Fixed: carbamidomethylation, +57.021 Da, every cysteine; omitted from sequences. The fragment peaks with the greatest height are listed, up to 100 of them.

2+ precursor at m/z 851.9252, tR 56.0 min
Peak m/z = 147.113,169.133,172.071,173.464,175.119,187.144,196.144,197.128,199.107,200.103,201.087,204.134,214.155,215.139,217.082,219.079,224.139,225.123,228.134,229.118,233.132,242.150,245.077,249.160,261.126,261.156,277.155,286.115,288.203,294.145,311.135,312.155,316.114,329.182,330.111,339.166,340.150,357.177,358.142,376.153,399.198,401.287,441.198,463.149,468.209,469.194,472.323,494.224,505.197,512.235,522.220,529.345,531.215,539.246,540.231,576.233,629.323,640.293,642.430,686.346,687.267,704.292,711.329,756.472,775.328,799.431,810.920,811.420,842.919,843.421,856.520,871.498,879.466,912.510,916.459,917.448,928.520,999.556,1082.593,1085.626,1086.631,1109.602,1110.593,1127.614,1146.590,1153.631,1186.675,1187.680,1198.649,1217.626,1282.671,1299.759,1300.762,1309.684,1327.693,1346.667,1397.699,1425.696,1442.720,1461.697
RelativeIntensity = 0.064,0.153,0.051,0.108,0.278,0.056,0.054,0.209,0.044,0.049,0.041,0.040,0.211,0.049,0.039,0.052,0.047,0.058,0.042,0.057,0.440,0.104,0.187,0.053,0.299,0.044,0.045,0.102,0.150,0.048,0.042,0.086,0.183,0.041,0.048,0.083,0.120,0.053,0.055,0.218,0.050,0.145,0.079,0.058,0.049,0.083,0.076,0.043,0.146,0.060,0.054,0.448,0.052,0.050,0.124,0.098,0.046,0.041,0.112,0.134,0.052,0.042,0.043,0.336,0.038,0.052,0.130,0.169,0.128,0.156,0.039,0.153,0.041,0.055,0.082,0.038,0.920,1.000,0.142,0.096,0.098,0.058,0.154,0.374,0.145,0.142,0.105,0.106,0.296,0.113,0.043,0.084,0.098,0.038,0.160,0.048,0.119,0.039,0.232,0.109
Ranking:
#1 M(+15.99)LDEAQAGDNIGALLR, probability 0.80
#2 QLDEAM(+15.99)AGDNIGALLR, probability 0.10
Precursor neutral mass: 1701.836 Da
Fragment matches (best match): y1 (175.119), b2-CH4SO (197.128), int. AQ (200.103), int. EA (201.087), int. DE-CO (217.082), int. NI (228.134), int. LD (229.118), a2 (233.132), int. IGA (242.150), int. DE (245.077), b2 (261.126), y2 (288.203), b3-CH4SO (312.155), int. DEA (316.114), b3-H2O (358.142), b3 (376.153), y3 (401.287), b4-CH4SO (441.198), y4 (472.323), b4 (505.197), b5-CH4SO (512.235), y5 (529.345), b5 (576.233), b6-CH4SO (640.293), y6 (642.430), b6-NH3 (687.267), b6 (704.292), b7-CH4SO (711.329), y7 (756.472), b7 (775.328), precursor-H2O^2 (842.919), precursor-H2O^2 M+1 (843.421), y8 (871.498), y9 (928.520), y10 (999.556), y11-H2O (1109.602), y11-NH3 (1110.593), y11 (1127.614), y12 (1198.649), y13-H2O (1309.684), y13 (1327.693), y14-NH3 (1425.696), y14 (1442.720)

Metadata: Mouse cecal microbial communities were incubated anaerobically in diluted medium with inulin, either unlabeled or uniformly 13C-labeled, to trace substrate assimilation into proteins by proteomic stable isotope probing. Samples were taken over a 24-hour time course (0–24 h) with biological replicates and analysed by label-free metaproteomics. For digestion, trypsin was used. Mass spectrometer Orbitrap Fusion, fragmentation HCD.